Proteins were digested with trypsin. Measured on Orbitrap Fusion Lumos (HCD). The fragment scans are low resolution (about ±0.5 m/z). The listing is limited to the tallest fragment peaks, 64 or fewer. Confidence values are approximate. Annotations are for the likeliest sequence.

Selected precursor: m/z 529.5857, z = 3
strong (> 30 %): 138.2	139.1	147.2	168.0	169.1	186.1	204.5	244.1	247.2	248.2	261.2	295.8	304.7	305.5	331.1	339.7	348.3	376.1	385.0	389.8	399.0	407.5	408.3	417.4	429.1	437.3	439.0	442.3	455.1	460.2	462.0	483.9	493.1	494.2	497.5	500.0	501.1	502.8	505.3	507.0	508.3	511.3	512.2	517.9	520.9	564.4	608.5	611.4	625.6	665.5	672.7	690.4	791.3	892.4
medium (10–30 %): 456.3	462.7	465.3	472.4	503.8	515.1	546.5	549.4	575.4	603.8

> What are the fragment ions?
y1 at 147.2; y2 at 244.1; y3 at 331.1; y4 at 460.2; y5 at 575.4; y6 at 690.4; y7 at 791.3; y8 at 892.4; b3 at 408.3; b4²⁺ at 261.2; b6²⁺ at 348.3; b7²⁺ at 399.0; b9²⁺ at 507.0; b10²⁺ at 564.4

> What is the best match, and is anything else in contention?
HRNLSSTTDDESPK, probability 0.99

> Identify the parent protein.
Ladinin-1 (Lad1, P57016), residues 34 to 47.